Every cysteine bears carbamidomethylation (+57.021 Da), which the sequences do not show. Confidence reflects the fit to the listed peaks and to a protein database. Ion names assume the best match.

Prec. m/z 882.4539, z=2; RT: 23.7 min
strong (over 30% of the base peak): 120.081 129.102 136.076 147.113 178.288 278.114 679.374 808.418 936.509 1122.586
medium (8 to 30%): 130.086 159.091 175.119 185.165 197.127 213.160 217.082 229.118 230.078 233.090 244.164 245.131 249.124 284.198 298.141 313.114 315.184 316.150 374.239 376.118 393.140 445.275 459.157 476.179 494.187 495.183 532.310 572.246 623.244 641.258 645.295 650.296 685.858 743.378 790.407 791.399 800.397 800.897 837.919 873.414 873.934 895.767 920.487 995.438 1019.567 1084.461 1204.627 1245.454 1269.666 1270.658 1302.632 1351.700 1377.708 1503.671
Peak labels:
147.113,y1
920.487,y8
1204.627,y11
229.118,b2
316.150,b3
129.102,y1-H2O
130.086,y1-NH3
298.141,b3-H2O
800.397,b15-H2O^2+
800.897,b15-NH3^2+
873.934,precursor-NH3^2+
Possible sequences:
1. IDSLMNAVGCLKSEVK, probable
PTMs: only the fixed ones
Elemental formula: C74H130N20O25S2
Calculated monoisotopic mass: 1762.8957 Da
Bonds covered: 5 of 15
Precursor neutral mass: 1762.893 Da
Residues whose order the peaks leave open: I1-D2, L4-M5, N6-V8, G9-V15

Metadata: In terms of species, the sample is from Mus musculus. The study asks how the NMD endonuclease SMG6 acts in male germ cells and whether it links to the chromatoid body and the piRNA pathway. Testis lysates from adult mice were immunoprecipitated with anti-SMG6, anti-SMG7 or rabbit IgG control, and the bound proteins were identified by mass spectrometry. Sample details: material: chromatoid body from testis; genotype: control (Smg6 floxed, Ngn3-Cre negative); extract: DDX4 immunoprecipitation (chromatoid body isolation). Protease for the digest: trypsin. Mass spectrometer: LTQ Orbitrap Elite. Fragmentation method: HCD.